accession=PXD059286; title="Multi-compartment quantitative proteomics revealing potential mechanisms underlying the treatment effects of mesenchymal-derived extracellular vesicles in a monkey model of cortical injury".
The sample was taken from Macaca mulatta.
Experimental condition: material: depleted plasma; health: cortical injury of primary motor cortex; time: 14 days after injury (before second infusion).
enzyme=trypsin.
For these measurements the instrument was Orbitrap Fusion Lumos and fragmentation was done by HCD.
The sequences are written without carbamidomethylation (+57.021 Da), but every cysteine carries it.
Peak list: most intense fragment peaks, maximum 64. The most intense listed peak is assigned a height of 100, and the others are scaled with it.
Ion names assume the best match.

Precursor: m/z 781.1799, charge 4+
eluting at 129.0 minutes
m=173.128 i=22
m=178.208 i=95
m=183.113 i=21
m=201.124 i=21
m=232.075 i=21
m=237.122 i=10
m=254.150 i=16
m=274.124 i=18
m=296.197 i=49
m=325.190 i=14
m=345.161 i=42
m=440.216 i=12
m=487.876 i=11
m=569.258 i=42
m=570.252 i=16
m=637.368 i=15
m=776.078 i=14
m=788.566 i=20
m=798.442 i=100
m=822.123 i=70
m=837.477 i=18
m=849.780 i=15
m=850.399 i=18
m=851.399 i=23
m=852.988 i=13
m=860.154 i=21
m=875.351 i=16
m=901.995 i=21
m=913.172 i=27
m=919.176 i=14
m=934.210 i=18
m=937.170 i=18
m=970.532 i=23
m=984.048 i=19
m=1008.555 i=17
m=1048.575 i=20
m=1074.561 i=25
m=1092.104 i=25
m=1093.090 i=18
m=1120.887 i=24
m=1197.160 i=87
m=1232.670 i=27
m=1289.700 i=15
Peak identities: 173.128: a2, 183.113: b2-18, 201.124: b2, 232.075: int AC, 274.124: int CL, 296.197: b3-18, 345.161: int LAC, 798.442: y20(3+), 822.123: y21(3+), 901.995: y14(2+), 970.532: y15(2+), 1008.555: b10-18, 1048.575: y17(2+), 1092.104: y18(2+), 1197.160: y20(2+), 1232.670: y21(2+)
Likeliest peptide: VTLACLAPLSGVHFQLW(diox)RGEKELLVPR
Reliability: 0.30
Close rivals: anything else 0.70